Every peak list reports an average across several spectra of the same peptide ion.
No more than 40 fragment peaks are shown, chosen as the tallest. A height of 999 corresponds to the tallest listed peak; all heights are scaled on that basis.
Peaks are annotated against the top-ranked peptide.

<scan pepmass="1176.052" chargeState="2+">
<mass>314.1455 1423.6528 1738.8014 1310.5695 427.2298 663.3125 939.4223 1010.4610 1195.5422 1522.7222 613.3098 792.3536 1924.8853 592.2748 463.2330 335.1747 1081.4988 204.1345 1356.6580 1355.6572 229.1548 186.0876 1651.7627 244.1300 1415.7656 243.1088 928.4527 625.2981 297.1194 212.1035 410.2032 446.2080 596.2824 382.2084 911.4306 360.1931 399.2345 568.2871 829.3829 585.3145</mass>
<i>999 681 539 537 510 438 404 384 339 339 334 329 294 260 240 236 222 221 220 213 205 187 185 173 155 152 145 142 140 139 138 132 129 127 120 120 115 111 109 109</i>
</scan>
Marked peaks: {"204.1345": "y2", "335.1747": "y3", "463.2330": "y4", "592.2748": "y5", "663.3125": "y6", "792.3536": "y7", "939.4223": "y8", "1010.4610": "y9", "1081.4988": "y10", "1195.5422": "y11", "1310.5695": "y12", "1423.6528": "y13", "1522.7222": "y14", "1651.7627": "y15", "1738.8014": "y16", "1924.8853": "y17", "186.0876": "b2", "314.1455": "b3", "427.2298": "b4", "613.3098": "b5", "829.3829": "b7", "928.4527": "b8", "446.2080": "y4-NH3", "297.1194": "b3-NH3", "410.2032": "b4-NH3", "596.2824": "b5-NH3", "911.4306": "b8-NH3", "399.2345": "a4", "585.3145": "a5", "243.1088": "int. NQ"}
Candidate: ANQLWSEVLDNAAFEAEQMGK, probability 0.99
PTMs: none | Backbone bonds with an ion: 18 of 20 | From protein: Sensor histidine kinase CpxA (cpxA, P0AE82) | Taxon: Escherichia coli | Stretches of unproven order: A1-N2, G20-K21

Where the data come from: Sample species: Escherichia coli. MS2 fragmentation method: HCD.